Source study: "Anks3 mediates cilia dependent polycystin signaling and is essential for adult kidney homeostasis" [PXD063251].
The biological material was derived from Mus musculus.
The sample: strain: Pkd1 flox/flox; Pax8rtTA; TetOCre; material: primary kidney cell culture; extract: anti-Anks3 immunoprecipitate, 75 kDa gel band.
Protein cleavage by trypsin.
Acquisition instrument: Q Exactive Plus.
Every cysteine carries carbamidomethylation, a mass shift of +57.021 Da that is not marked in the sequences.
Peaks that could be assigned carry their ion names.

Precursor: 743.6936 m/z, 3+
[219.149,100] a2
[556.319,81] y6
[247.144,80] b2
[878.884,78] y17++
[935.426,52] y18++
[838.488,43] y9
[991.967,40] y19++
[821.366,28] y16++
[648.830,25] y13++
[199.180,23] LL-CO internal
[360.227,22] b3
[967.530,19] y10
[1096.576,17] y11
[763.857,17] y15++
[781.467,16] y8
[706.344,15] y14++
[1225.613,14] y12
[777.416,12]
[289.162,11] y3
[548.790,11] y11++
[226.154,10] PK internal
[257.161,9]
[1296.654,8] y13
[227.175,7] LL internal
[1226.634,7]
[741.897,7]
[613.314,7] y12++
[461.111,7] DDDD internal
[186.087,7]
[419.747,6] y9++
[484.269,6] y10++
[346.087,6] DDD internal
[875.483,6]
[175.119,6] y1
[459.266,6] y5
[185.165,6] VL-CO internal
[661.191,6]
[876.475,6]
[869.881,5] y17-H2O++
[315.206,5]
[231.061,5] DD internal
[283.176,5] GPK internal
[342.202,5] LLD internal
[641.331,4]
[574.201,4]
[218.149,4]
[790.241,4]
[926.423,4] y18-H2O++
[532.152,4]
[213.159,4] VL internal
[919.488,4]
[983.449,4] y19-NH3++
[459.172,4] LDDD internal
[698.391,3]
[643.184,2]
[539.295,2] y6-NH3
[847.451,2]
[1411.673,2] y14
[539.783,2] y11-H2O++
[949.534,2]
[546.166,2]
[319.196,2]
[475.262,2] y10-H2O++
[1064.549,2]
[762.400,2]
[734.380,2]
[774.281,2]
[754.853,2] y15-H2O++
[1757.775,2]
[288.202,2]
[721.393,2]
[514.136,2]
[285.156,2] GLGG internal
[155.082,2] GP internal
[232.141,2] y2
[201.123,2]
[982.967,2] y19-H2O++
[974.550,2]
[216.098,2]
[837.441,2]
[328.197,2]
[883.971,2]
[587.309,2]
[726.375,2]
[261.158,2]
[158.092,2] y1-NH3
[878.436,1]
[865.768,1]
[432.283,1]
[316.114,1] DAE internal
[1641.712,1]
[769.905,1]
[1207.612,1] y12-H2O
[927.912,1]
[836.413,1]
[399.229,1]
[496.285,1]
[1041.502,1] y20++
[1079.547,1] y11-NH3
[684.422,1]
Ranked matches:
1. FVLLDDDDAEEEGPKPGLGGR | high, 99%
Theoretical neutral mass: 2228.0597 Da; Precursor error: -0.3 ppm; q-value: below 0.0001